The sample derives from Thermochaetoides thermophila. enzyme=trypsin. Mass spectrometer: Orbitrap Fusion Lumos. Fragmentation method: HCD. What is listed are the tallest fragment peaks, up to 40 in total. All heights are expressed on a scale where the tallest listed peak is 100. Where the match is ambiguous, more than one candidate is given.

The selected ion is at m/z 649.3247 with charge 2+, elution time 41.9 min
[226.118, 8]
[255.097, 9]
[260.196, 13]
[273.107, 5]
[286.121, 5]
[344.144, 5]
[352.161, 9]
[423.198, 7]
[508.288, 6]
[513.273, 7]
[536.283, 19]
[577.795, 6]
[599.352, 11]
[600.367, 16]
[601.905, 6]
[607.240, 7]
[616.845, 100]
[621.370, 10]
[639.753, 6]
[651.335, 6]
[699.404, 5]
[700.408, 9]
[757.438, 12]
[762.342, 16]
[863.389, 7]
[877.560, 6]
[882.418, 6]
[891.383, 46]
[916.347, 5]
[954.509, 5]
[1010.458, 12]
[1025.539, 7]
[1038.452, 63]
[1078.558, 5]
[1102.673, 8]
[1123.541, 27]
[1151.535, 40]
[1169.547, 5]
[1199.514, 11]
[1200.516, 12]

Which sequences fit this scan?
(ac)-TEAFRDEFLK
Confidence: near certain, 99%
Other candidates: none

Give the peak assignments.
b2-H2O 255.10
y2 260.20
b2 273.11
b3 344.14
y8(2+) 513.27
y9(2+) 577.80
y5 651.34
b6 762.34
a7 863.39
b7 891.38
y7 954.51
a8 1010.46
y8 1025.54
b8 1038.45
a9 1123.54
b9 1151.54